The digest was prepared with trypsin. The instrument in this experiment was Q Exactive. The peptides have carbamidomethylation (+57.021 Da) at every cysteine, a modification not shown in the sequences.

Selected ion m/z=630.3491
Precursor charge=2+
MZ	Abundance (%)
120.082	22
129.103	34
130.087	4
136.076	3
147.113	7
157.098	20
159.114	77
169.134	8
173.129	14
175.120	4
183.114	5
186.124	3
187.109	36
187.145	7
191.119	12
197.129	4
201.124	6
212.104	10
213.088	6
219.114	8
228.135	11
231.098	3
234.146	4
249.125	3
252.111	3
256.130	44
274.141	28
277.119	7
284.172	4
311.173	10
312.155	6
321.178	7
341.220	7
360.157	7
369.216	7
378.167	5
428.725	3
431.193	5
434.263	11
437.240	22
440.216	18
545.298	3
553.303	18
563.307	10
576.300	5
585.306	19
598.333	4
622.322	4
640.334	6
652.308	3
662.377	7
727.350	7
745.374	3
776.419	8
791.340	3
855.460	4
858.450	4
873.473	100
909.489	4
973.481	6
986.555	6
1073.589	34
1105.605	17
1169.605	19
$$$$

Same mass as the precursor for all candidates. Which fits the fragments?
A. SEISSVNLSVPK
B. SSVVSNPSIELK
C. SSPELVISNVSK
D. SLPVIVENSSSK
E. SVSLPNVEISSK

E = SVSLPNVEISSK.

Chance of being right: 99%
Peak assignments: y(8) (873.473); a(2) (159.114); b(3)-H2O (256.130); b(2) (187.109); y(10) (1073.589); y(1)-H2O (129.103); b(3) (274.141); y(8)++ (437.240); int. PNVE (440.216); int. PNVEI (553.303); int. SL-CO (173.129); y(4) (434.263); int. PN (212.104); int. PNV (311.173); y(5) (563.307); y(7) (776.419); y(3) (321.178); b(4)-H2O (369.216); y(1) (147.113); y(6) (662.377); int. PNVEIS (640.334); int. SL (201.124); y(9) (986.555); int. SL-H2O (183.114); y(8)-H2O (855.460); y(1)-NH3 (130.087); y(2) (234.146); y(5)-H2O (545.298); y(8)-NH3++ (428.725)